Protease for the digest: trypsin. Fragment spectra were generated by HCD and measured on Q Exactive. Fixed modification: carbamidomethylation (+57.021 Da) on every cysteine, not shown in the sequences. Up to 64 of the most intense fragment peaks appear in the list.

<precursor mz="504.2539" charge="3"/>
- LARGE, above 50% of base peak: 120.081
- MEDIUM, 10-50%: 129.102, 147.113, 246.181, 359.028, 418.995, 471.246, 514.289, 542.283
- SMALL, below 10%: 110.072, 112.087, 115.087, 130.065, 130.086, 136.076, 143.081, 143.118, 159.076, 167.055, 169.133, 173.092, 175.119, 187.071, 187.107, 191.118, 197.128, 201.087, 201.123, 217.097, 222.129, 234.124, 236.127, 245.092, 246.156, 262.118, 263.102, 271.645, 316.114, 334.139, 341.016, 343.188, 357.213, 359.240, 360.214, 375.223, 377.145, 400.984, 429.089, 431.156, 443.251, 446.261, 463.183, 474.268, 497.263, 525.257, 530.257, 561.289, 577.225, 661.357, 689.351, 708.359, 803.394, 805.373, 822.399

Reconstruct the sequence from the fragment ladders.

The precursor ion at m/z 504.2539 carries charge 3+, so its neutral mass is 1509.740 Da.

y series, C-terminal end first, starting from the mass of water plus a proton (19.018):
y1 147.113: +128.095 = K
y2 246.181: +99.068 = V
y3 375.223: +129.042 = E
y4 446.261: +71.038 = A
y5 561.289: +115.028 = D
y6 708.359: +147.070 = F
y7 822.399: +114.040 = N
Between the last y ion and the whole peptide (MH+): 688.35 = an unread stretch

b-ion ladder, read starting at the N-terminus, from a single proton (1.007):
b2 343.188: +342.181 = tentatively R + W, order unknown
b3 471.246: +128.058 = Q
b4 542.283: +71.037 = A
b5 689.351: +147.068 = F
b6 803.394: +114.043 = N

Result: [gap 342.181]QAFNFDAEVK, incomplete where a mass is shown.

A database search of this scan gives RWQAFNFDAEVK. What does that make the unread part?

RW accounts for the 342.181 gap (calc. 342.180).
Total: 1509.736 Da calculated, 1509.740 Da from the precursor.

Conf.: 0.99
Fragment ions: 112.09: imm. R-NH3; 120.08: imm. F; 129.10: y1-H2O; 130.09: y1-NH3; 147.11: y1; 159.08: internal DA-CO; 173.09: internal AE-CO; 187.07: internal DA; 201.09: internal AE; 234.12: internal FN-CO; 236.13: b3^2; 246.18: y2; 262.12: internal FN; 263.10: internal FD; 271.65: b4^2; 316.11: internal DAE; 334.14: internal FDA; 343.19: b2; 357.21: y3-H2O; 375.22: y3; 377.15: internal NFD; 443.25: a3; 446.26: y4; 463.18: internal FDAE; 471.25: b3; 514.29: a4; 525.26: b4-NH3; 542.28: b4; 561.29: y5; 661.36: a5; 689.35: b5; 708.36: y6; 803.39: b6; 805.37: y7-NH3; 822.40: y7